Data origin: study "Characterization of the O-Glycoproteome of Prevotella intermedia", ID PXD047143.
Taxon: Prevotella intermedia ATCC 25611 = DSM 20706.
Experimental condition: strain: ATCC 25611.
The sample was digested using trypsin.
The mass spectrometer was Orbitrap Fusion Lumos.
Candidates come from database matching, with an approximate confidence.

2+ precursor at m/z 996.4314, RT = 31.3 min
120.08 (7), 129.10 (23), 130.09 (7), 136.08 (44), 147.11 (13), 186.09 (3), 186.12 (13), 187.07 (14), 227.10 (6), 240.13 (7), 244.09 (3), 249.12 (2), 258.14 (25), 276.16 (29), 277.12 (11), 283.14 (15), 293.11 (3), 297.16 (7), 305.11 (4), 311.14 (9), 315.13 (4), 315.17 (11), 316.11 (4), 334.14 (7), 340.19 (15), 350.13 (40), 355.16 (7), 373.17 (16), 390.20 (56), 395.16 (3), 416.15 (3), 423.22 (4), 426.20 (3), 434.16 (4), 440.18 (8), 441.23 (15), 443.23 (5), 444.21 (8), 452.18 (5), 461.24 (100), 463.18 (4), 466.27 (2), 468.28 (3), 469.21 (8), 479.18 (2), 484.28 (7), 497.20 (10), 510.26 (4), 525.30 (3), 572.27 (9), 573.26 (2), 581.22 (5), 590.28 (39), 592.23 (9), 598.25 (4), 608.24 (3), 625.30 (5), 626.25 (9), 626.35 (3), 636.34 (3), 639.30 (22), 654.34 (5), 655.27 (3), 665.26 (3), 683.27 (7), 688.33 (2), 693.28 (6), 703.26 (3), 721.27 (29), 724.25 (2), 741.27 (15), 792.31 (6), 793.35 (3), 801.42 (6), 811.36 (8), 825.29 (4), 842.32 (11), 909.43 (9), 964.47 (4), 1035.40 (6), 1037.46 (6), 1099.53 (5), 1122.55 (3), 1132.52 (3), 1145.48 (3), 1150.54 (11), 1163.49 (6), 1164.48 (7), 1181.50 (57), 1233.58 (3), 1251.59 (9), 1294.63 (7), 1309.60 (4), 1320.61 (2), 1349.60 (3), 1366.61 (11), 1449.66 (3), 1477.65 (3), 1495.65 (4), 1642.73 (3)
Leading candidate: GEYFEGKPEITC[Trioxidation]EANEK
Confidence: 0.90
Modified residues: trioxidation on C12; Theoretical neutral mass: 1990.8466 Da; Mass error: +0.8 ppm; Share of listed intensity explained: 83%; Backbone bonds with an ion: 14 of 16; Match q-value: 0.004; Neutral mass: 1990.848 Da; Order not shown by the fragments: G1-E2, P8-E9
What each peak is:
mz,ion
120.08,imm F
129.10,y1-H2O
130.09,y1-NH3
136.08,imm Y
147.11,y1
186.09,int AN
186.12,int GK
187.07,b2
227.10,int PE
244.09,int NE
249.12,int FE-CO
258.14,y2-H2O
276.16,y2
277.12,int FE
283.14,int YF-CO
293.11,int EY
297.16,int EGK-H2O
311.14,int YF
315.13,int EAN
315.17,int EGK
334.14,int FEG
340.19,int PEI
350.13,b3
373.17,y3-NH3
390.20,y3
440.18,int EYF
441.23,int PEIT
443.23,y4-H2O
444.21,y4-NH3
461.24,y4
468.28,int KPEI
469.21,a4
497.20,b4
572.27,y5-H2O
573.26,y5-NH3
590.28,y5
592.23,int PEITC[Trioxidation]
598.25,a5
608.24,b5-H2O
626.25,b5
655.27,a6
665.26,b6-H2O
683.27,b6
693.28,b12-NH3²⁺
721.27,int PEITC[Trioxidation]E
724.25,y6-NH3
741.27,y6
793.35,b7-H2O
811.36,b7
825.29,y7-NH3
842.32,y7
1037.46,b9
1122.55,a10
1150.54,b10
1163.49,y10-H2O
1164.48,y10-NH3
1181.50,y10
1233.58,b11-H2O
1251.59,b11
1309.60,y11
1349.60,y12-NH3
1366.61,y12
1477.65,y13-H2O
1495.65,y13
1642.73,y14